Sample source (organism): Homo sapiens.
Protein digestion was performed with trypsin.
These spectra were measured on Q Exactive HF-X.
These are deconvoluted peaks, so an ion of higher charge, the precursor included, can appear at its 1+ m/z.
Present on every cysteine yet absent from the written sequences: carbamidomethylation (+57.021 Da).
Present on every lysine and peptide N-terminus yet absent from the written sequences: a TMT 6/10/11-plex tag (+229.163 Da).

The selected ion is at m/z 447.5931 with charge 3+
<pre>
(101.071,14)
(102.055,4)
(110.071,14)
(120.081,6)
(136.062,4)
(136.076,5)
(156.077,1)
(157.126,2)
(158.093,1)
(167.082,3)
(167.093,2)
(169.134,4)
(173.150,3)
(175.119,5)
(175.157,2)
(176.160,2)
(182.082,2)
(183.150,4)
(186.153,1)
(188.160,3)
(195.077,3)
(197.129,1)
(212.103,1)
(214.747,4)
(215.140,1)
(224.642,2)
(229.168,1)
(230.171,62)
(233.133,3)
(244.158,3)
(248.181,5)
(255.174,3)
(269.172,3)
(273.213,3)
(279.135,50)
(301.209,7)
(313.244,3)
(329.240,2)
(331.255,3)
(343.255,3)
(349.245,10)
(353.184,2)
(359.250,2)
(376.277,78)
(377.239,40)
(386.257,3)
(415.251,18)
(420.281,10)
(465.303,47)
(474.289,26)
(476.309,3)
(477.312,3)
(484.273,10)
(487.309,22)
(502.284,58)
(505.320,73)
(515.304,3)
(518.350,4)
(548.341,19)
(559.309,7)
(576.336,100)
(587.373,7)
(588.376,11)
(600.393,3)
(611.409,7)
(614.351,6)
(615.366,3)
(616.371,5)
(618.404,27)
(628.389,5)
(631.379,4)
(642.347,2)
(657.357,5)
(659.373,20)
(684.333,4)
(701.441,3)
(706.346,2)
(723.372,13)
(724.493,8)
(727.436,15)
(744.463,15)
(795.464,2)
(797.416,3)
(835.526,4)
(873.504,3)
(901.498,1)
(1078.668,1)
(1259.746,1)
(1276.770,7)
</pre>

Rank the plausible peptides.
FAQM[+15.9949]LEK, high, 98%

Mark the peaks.
101.071: Q immonium, 102.055: E immonium, 120.081: F immonium, 230.171: whole tag, 244.158: y2-H2O++, 349.245: a1+, 359.250: y1-NH3+, 376.277: y1+, 377.239: b1+, 420.281: a2+, 487.309: y2-H2O+, 505.320: y2+, 548.341: a3+, 559.309: b3-NH3+, 576.336: b3+, 600.393: y3-H2O+, 618.404: y3+, 659.373: b4-CH4SO+, 701.441: y4-CH4SO+, 706.346: b4-NH3+, 723.372: b4+, 901.498: b6-CH4SO+

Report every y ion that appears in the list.
y1, y2 and y3.

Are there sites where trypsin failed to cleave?
No.

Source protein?
Isocitrate dehydrogenase [NADP], mitochondrial (IDH2, P48735), residues 394 to 400.